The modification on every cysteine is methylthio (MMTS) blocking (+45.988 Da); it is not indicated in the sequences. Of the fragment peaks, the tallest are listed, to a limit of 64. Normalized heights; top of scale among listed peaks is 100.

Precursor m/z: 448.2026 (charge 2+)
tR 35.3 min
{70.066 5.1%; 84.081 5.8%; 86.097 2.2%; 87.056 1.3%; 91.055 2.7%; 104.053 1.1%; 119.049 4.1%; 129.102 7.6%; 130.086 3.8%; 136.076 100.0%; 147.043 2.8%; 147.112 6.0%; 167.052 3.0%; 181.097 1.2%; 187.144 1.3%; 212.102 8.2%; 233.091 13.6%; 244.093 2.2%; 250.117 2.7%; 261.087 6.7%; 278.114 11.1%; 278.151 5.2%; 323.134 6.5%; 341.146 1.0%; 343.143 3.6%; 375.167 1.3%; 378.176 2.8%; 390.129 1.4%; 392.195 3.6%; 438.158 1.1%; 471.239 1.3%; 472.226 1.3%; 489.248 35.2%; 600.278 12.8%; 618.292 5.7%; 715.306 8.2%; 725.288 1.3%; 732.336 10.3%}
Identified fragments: 147.112 -> y1; 278.151 -> y2; 392.195 -> y3; 489.248 -> y4; 618.292 -> y5; 732.336 -> y6; 278.114 -> b2; 129.102 -> y1-H2O; 130.086 -> y1-NH3; 375.167 -> y3-NH3; 471.239 -> y4-H2O; 472.226 -> y4-NH3; 600.278 -> y5-H2O; 715.306 -> y6-NH3; 261.087 -> b2-NH3; 390.129 -> b3-NH3; 250.117 -> a2; 212.102 -> PN internal; 244.093 -> NE internal; 323.134 -> NEP-H2O internal; 341.146 -> NEP internal; 343.143 -> PNM internal; 70.066 -> immonium P; 84.081 -> immonium K-NH3; 87.056 -> immonium N; 104.053 -> immonium M; 136.076 -> immonium Y
Rank 1: YNEPNMK
ID confidence: 0.99
Molecular formula: C38H58N10O13S
Precursor mass error: +0.1 ppm
Explained intensity: 88%
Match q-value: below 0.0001
Protein match: Protein PAL1 (PAL1, Q05518)
Taxon: Saccharomyces cerevisiae
Order taken from the database: none

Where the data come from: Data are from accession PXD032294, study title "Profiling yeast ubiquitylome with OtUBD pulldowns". Source species: Saccharomyces cerevisiae. The sample: material: whole cell lysate, affinity pulldown eluate; medium: YPD; time: mid-exponential phase. The digest was prepared with trypsin. Mass spectrometer used: Q Exactive.